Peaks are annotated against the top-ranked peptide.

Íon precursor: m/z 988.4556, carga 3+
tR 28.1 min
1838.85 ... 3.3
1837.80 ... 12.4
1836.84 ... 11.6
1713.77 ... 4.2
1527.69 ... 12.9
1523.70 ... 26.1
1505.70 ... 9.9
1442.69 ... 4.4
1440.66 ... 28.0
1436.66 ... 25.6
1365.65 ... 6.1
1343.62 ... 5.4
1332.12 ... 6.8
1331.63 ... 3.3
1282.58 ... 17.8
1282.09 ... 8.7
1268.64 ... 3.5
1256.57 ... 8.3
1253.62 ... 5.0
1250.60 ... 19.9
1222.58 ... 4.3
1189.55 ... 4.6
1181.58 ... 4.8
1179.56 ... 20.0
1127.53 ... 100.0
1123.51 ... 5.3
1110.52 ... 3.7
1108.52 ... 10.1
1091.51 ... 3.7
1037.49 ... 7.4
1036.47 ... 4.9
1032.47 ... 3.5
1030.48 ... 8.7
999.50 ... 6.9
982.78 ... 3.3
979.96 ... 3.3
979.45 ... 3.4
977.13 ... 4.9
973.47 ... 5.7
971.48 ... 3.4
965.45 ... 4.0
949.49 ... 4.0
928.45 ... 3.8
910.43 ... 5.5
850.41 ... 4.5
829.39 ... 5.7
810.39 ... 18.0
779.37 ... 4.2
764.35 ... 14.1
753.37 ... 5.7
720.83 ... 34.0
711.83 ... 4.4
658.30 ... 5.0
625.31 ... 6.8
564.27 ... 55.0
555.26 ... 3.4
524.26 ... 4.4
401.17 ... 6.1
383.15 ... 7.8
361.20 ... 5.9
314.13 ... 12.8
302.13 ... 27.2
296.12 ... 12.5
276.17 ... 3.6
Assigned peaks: 361.20 [y2], 524.26 [y3], 625.31 [y4], 753.37 [y5], 810.39 [y6], 973.47 [y7], 1030.48 [y8], 1127.53 [y9], 564.27 [y9^2], 1256.57 [y10], 1343.62 [y11], 1440.66 [y12], 720.83 [y12^2], 1527.69 [y13], 764.35 [y13^2], 1713.77 [y15], 1032.47 [y19^2], 1282.09 [y24^2], 1331.63 [y25^2], 302.13 [b3], 658.30 [b7], 1037.49 [b10], 1108.52 [b11], 1179.56 [b12], 1250.60 [b13], 1365.65 [b14], 1436.66 [b15], 1523.70 [b16], 1836.84 [b19], 555.26 [y9-H2O^2], 711.83 [y12-H2O^2], 1837.80 [y17-H2O], 1505.70 [b16-H2O], 982.78 [p-NH3^3], 296.12 [int(PSE-H2O)], 314.13 [int(PSE)], 401.17 [int(SPSE)], 1282.58 [y24^2 13C]
Best candidate: SDVVGEALEHAAAN[Deamidated]ASPSEPGYGQTYWR
Confidence in the match: strong
Modified residues: deamidation on N14; Formula: C129H187N35O46; Mass error: +2.7 ppm; Matched intensity: 83%; Bond coverage: 21 of 27; Protein match: Molybdopterin oxidoreductase, iron-sulfur binding subunit (MXAN_6079, Q1CZF9); Protein's organism: Myxococcus xanthus; Order taken from the database: S1-V3, G5-A7, L8-E9, W27-R28

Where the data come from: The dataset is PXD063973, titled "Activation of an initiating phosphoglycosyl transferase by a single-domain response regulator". Material from Myxococcus xanthus DK 1622 was analysed. Sample conditions: strain: DK1622 background; material: cells. The proteins were cleaved with trypsin. Fragmentation was carried out by HCD, with Orbitrap Exploris 480 as the instrument.